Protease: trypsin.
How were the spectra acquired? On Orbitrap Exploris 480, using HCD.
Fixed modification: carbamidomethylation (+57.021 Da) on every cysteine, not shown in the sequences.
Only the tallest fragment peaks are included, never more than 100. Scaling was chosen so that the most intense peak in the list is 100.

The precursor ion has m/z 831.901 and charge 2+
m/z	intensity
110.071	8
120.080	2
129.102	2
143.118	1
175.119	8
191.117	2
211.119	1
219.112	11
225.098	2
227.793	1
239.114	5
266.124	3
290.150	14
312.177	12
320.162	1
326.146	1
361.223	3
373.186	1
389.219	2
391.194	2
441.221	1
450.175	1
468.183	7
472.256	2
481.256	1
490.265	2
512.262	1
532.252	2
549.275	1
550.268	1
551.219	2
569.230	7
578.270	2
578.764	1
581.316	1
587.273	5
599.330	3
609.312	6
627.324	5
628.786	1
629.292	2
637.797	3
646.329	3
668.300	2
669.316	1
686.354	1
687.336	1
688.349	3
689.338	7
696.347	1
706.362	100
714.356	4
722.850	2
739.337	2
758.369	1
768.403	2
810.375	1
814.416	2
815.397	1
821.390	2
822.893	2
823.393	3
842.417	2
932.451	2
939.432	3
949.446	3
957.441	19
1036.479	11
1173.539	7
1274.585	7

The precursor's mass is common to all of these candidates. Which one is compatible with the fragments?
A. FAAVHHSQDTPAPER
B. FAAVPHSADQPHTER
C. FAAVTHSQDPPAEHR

C, peptide FAAVTHSQDPPAEHR.

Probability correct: 99%
Identified fragments: {"175.119": "y1", "312.177": "y2", "441.221": "y3", "512.262": "y4", "609.312": "y5", "706.362": "y6", "821.390": "y7", "949.446": "y8", "1036.479": "y9", "1173.539": "y10", "587.273": "y10^2+", "1274.585": "y11", "637.797": "y11^2+", "687.336": "y12^2+", "722.850": "y13^2+", "758.369": "y14^2+", "219.112": "b2", "290.150": "b3", "389.219": "b4", "490.265": "b5", "627.324": "b6", "714.356": "b7", "842.417": "b8", "957.441": "b9", "688.349": "y6-H2O", "689.338": "y6-NH3", "578.270": "y10-H2O^2+", "578.764": "y10-NH3^2+", "628.786": "y11-H2O^2+", "472.256": "b5-H2O", "696.347": "b7-H2O", "939.432": "b9-H2O", "191.117": "a2", "361.223": "a4", "599.330": "a6", "814.416": "a8", "822.893": "precursor-H2O^2+", "823.393": "precursor-NH3^2+", "211.119": "int. TH-CO", "225.098": "int. HS", "239.114": "int. TH", "326.146": "int. THS", "468.183": "int. HSQD", "532.252": "int. PPAEH", "110.071": "immonium H", "120.080": "immonium F", "629.292": "y11-H2O^2+ 13C"}